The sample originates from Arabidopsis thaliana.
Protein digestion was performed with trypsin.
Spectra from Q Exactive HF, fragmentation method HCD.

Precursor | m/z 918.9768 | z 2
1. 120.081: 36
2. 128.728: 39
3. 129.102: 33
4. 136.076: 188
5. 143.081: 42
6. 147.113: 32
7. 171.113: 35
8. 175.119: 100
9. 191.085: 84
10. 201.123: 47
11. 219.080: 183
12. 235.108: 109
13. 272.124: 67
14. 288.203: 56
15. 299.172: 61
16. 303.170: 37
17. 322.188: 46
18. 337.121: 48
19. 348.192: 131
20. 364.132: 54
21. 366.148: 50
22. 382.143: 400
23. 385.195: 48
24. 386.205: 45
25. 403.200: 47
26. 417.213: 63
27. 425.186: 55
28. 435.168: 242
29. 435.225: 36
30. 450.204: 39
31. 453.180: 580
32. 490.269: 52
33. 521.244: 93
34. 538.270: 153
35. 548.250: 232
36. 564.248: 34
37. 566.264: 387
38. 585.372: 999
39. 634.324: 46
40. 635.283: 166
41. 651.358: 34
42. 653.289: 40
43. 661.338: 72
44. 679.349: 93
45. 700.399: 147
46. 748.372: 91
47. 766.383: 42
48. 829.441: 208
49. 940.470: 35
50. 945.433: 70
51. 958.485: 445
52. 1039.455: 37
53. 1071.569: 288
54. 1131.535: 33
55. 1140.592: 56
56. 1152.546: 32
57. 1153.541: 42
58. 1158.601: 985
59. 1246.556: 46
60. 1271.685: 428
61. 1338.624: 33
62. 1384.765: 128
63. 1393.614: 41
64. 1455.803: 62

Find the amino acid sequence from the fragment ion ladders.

With a charge of 2+, the precursor at m/z 918.9768 amounts to 1835.939 Da as a neutral molecule.

y-ion series, C-terminus onward, starting at 19.018 (water plus a proton):
y1 175.119: +156.101 = R
y2 288.203: +113.084 = L/I
y? 585.372: +297.169 = an open gap
y? 700.399: +115.027 = D
y? 829.441: +129.042 = E
y? 958.485: +129.044 = E
y? 1071.569: +113.084 = L/I
y? 1158.601: +87.032 = S
y? 1271.685: +113.084 = L/I
y? 1384.765: +113.080 = L/I
y? 1455.803: +71.038 = A
How far from the last y ion to MH+? 381.14 = an open gap

b ladder from the N-terminus, baseline proton = 1.007:
b2 219.080: +218.073 = a gap consistent with A + M(+15.99), or M + S
b3 382.143: +163.063 = Y
b4 453.180: +71.037 = A
b5 566.264: +113.084 = L/I
b6 679.349: +113.085 = L/I
b7 766.383: +87.034 = S

Putting the steps together: {218.073}YALLSLEED{297.169}LR. This is not a full sequence. Any L could be I.

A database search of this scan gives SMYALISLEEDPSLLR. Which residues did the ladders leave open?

218.073: SM, 218.073 by calculation
297.169: PSL, 297.169 by calculation
The whole peptide comes to 1835.934 Da, against 1835.939 measured.

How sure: confident
Peak labels:
585.372 y5
1158.601 y10
453.180 b4
958.485 y8
1271.685 y11
382.143 b3
566.264 b5
1071.569 y9
435.168 b4-H2O
548.250 b5-H2O
829.441 y7
136.076 Imm-Y
219.080 b2
538.270 a5
700.399 y6
348.192 int YAL
1384.765 y12
235.108 int YA
175.119 y1
679.349 b6
748.372 b7-H2O
191.085 a2
661.338 b6-H2O
1455.803 y13
1140.592 y10-H2O
288.203 y2
425.186 a4
364.132 b3-H2O
366.148 int MYA
201.123 int IS
766.383 b7
940.470 y8-H2O
651.358 a6
Further peaks fit a co-eluting peptide: IGQFFDSVGTFFSGSDK/2 at m/z 919.93, with y1 147.113, b2 171.113, b3 299.172, y9 945.433, y11 1131.535, y12 1246.556